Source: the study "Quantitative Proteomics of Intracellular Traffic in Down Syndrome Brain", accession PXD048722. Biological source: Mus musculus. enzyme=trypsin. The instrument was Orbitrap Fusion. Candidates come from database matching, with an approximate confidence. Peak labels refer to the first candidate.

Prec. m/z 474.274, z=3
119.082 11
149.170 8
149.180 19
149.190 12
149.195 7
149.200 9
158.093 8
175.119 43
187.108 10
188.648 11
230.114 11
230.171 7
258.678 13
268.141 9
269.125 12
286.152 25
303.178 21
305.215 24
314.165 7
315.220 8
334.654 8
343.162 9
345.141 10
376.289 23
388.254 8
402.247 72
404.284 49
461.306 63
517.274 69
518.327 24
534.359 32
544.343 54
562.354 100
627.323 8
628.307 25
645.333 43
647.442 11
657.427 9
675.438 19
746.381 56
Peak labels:
* 158.093 = y1-NH3
* 175.119 = y1
* 230.114 = int(TQ)
* 286.152 = y2-NH3
* 303.178 = y2
* 305.215 = tag ion
* 314.165 = y5-H2O^2
* 343.162 = int(QDV)
* 345.141 = int(TQD)
* 376.289 = a1
* 402.247 = y3
* 404.284 = b1
* 461.306 = b2
* 517.274 = y4
* 534.359 = a3
* 544.343 = b3-H2O
* 562.354 = b3
* 627.323 = y5-H2O
* 628.307 = y5-NH3
* 645.333 = y5
* 647.442 = a4
* 657.427 = b4-H2O
* 675.438 = b4
* 746.381 = y6
Interpretation: (+304.21)-VGTLTQDVQR - 0.99
Elemental formula: C54[13C]7H106N16[15N]2O20; Calculated mass: 1419.8006 Da; Explained intensity: 82%; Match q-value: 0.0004; Taxon: Mus musculus; Observed mass: 1419.800 Da; Stretches of unproven order: none